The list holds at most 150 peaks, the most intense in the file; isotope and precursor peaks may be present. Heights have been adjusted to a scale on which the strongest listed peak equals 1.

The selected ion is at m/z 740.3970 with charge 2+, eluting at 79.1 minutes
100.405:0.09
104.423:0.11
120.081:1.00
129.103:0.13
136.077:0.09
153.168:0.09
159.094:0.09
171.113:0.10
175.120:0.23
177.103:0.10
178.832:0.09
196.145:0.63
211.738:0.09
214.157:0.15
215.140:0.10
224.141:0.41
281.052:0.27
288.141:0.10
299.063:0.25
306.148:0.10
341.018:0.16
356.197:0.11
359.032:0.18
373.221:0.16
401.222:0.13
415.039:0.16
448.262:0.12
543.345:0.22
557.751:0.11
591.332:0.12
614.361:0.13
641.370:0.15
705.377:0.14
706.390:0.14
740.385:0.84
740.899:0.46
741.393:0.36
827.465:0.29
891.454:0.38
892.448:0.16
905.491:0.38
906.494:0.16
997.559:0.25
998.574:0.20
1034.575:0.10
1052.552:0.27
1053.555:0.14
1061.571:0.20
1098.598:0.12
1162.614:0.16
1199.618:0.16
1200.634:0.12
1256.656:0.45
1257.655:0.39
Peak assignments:
* 175.120 = y1
* 591.332 = y5
* 705.377 = y6
* 891.454 = y7
* 1061.571 = y9
* 1162.614 = y10
* 171.113 = b2
* 997.559 = y9-CH4SO
* 401.222 = b4-H2O
* 306.148 = internal GFT
* 120.081 = immonium F
* 159.094 = immonium W
First choice: IGFTGLWNGLM(+15.99)VR (prob. 99%)
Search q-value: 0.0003
Source protein: Mitochondrial phosphate carrier protein 2 (PIC2, P40035)
Location: 260-272
Protein's organism: Saccharomyces cerevisiae
Measured neutral mass: 1478.779 Da

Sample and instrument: The sample was obtained from Saccharomyces cerevisiae. Sample details: material: mitochondria; genotype: wild type; method: Orbitrap Exploris 480, DDA positive mode. For digestion, trypsin was used. Fragmentation technique: HCD.